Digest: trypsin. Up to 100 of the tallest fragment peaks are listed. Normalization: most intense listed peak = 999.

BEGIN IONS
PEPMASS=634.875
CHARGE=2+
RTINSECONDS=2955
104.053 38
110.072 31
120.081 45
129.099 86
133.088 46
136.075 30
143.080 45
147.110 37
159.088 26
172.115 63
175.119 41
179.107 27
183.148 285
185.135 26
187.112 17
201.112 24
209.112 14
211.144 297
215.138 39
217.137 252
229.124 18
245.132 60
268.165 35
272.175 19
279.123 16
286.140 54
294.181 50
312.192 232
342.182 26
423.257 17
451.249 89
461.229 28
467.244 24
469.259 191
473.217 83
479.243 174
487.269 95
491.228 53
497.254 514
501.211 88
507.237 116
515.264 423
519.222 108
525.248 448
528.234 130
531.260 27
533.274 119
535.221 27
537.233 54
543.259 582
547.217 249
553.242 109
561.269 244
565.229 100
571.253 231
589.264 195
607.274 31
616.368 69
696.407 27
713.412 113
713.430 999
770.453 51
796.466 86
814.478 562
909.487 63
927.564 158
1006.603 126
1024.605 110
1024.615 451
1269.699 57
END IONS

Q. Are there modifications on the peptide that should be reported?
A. No.

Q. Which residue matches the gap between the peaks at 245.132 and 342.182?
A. The residue matching the gap of 97.050 is proline (P), residue mass 97.053.

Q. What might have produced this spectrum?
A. MLPLTPASGLIR
ID confidence: 99%

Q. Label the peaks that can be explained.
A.
mz,ion
104.053,M immonium
175.119,y1
217.137,a2
245.132,b2
294.181,internal PLT-H2O
312.192,internal PLT
342.182,b3
696.407,y7-NH3
713.430,y7
796.466,y8-H2O
814.478,y8
927.564,y9
1006.603,y10-H2O
1024.615,y10

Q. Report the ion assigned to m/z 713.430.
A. Ion y7 is the peak at m/z 713.430: the last 7 residues (PASGLIR), charge 1+.

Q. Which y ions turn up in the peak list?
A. y1, y7, y8, y9 and y10.